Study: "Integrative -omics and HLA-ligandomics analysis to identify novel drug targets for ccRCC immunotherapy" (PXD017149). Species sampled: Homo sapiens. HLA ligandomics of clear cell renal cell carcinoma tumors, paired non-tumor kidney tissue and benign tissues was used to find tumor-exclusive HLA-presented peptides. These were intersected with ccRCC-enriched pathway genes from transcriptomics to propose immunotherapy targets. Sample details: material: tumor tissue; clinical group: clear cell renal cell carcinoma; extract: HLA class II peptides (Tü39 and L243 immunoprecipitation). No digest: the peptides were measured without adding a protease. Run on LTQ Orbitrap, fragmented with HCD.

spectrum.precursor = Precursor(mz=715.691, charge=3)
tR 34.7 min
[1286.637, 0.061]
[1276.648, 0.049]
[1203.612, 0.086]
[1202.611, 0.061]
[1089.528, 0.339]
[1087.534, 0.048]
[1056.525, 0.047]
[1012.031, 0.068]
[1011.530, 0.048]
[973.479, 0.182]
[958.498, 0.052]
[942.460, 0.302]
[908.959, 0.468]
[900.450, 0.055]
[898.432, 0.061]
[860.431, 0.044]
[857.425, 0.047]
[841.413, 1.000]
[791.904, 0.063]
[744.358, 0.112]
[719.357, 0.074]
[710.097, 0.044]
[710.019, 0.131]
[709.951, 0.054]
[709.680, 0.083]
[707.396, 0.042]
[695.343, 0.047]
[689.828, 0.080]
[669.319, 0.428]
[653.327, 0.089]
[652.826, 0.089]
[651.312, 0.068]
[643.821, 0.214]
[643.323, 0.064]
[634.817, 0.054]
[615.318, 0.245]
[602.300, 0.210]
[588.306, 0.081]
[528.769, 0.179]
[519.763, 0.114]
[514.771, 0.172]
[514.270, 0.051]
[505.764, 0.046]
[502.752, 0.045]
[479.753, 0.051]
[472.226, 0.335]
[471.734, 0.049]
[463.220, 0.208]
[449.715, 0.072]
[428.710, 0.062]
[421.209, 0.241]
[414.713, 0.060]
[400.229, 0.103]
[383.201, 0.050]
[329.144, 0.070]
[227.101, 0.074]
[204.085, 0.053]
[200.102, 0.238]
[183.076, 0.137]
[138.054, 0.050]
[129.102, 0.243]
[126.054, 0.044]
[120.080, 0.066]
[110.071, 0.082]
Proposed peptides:
  AQEPHRHSIFTPETNPRAG	0.99
Modified residues: none
Elemental formula: C92H141N31O29
Theoretical neutral mass: 2144.0511 Da
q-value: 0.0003
Protein match: Plasminogen (PLG, P00747)
Protein's organism: Homo sapiens
Stretches of unproven order: A1-Q2, P16-G19
Fragment matches:
110.071	H immonium
120.080	F immonium
183.076	b2-NH3
200.102	b2
227.101	EP internal
329.144	b3
383.201	y4-NH3
400.229	y4
421.209	y8^2
428.710	b7^2
463.220	b8-H2O^2
471.734	y9^2
472.226	b8^2
514.270	y5
519.763	b9-H2O^2
528.769	b9^2
602.300	b10^2
615.318	y6
643.821	b11-H2O^2
652.826	b11^2
653.327	b11^2 isotope
695.343	PETNPR internal
709.680	p-H2O^3
710.019	p-H2O^3 isotope
719.357	b6
744.358	y7
791.904	y14^2
841.413	y8
860.431	y15^2
900.450	y16-NH3^2
908.959	y16^2
942.460	y9
973.479	y17^2
1056.525	b9
1089.528	y10
1202.611	y11
1203.612	y11 isotope
1286.637	b11-H2O